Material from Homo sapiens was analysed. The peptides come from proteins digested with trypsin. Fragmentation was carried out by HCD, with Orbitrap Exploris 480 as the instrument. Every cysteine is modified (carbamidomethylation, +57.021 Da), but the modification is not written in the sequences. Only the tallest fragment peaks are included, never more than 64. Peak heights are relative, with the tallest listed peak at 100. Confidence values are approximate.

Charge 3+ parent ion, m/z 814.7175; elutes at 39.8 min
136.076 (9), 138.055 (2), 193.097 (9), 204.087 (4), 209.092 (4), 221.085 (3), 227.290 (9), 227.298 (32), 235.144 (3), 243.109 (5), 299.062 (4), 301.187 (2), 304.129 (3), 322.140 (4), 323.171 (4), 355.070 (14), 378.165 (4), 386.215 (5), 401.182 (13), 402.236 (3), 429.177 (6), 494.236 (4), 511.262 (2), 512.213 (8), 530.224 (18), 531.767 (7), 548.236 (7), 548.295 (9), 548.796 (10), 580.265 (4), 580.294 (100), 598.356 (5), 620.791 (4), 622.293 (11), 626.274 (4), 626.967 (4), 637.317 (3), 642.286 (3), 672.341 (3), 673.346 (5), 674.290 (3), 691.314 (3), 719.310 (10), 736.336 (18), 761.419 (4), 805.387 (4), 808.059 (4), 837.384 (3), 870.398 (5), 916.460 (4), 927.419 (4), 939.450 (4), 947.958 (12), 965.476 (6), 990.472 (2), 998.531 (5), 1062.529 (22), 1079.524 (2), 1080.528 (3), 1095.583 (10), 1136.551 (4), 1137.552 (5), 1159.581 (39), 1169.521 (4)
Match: EPGYTPPGAGNQNPPGM[+15.9949]YPVTGPK - 0.90
Precursor error: -0.6 ppm | Intensity explained: 60% | Cleavages seen: 11 of 23 | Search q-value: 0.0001 | Protein match: Lipoma-preferred partner (LPP, Q93052) | Measured neutral mass: 2441.131 Da | Order taken from the database: E1-T5, P6-A9, N11-Q12, G16-M17, P19-V20, G22-K24
Ions assigned: y3 = 301.187, y4 = 402.236, y6 = 598.356, y7 = 761.419, y9 = 965.476, y10 = 1062.529, y10^2 = 531.767, y11 = 1159.581, y11^2 = 580.294, y12^2 = 637.317, y19^2 = 947.958, b5 = 548.236, b9 = 870.398, b10 = 927.419, b12 = 1169.521, y10-64 = 998.531, y11-64 = 1095.583, y11-64^2 = 548.295, y19-17^2 = 939.450, b2-18 = 209.092, b4-18 = 429.177, b5-18 = 530.224, internal NQ = 243.109, internal GYT-18 = 304.129, internal GYT = 322.140, internal PPGA = 323.171, internal PPGAGN = 494.236, imm Y = 136.076, y11-64^2 iso1 = 548.796